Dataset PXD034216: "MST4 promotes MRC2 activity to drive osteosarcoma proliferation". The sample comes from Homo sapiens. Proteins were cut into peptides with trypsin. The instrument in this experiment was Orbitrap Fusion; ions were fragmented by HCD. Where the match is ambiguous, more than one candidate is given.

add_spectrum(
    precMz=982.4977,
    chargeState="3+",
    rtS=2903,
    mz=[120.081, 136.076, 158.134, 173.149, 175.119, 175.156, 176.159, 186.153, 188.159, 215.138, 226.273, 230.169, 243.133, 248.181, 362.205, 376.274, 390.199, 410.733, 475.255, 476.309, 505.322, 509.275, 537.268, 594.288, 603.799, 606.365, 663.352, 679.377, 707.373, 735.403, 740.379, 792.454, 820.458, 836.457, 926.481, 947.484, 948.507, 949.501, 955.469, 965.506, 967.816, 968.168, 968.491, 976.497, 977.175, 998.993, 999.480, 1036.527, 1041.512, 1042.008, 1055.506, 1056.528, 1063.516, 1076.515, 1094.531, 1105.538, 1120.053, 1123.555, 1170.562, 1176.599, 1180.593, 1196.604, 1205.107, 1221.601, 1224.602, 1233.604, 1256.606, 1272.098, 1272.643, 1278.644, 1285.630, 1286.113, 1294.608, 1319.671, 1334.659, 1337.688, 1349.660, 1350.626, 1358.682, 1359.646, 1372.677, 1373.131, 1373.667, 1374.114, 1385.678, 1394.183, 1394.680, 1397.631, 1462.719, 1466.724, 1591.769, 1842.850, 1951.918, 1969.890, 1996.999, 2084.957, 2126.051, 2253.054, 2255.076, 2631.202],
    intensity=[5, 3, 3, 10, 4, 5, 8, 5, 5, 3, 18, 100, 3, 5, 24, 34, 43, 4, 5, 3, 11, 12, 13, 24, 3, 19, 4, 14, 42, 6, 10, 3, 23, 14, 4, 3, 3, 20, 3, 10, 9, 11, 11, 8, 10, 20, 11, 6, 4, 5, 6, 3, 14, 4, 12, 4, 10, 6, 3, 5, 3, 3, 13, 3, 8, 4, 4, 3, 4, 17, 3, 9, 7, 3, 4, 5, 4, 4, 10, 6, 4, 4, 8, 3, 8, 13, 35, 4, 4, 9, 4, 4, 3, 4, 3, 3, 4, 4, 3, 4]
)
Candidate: [+229.1629]-C[+57.0215]FGLIESSTLEQTREETETEK[+229.1629]
How sure: near certain
Also possible: none in contention
Calculated mass: 2944.4741 Da
Precursor mass error: -1.0 ppm
Matched intensity: 66%
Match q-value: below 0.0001
Organism: Homo sapiens
Stretches of unproven order: Q12-R14
Labelled peaks: F immonium at 120.081 | TL internal at 215.138 | tag ion at 230.169 | IE internal at 243.133 | a1 at 362.205 | y1 at 376.274 | b1 at 390.199 | y2 at 505.322 | a2 at 509.275 | b2 at 537.268 | b3 at 594.288 | y3 at 606.365 | a4 at 679.377 | b4 at 707.373 | y4 at 735.403 | y10^2 at 740.379 | b5 at 820.458 | y5 at 836.457 | b14^2 at 926.481 | y6-H2O at 947.484 | b6 at 949.501 | y14^2 at 955.469 | y6 at 965.506 | p-H2O^3 at 976.497 | y15^2 at 998.993 | b7 at 1036.527 | b16^2 at 1055.506 | y16^2 at 1063.516 | y7-H2O at 1076.515 | y7 at 1094.531 | b8-H2O at 1105.538 | y17^2 at 1120.053 | b8 at 1123.555 | b18^2 at 1170.562 | y18^2 at 1176.599 | y19-NH3^2 at 1196.604 | y19^2 at 1205.107 | b9 at 1224.602 | y8-NH3 at 1233.604 | y20^2 at 1278.644 | b20^2 at 1285.630 | b10-H2O at 1319.671 | y9-NH3 at 1334.659 | b10 at 1337.688 | y10-NH3 at 1462.719 | b11 at 1466.724 | y11-NH3 at 1591.769 | y15 at 1996.999 | y16 at 2126.051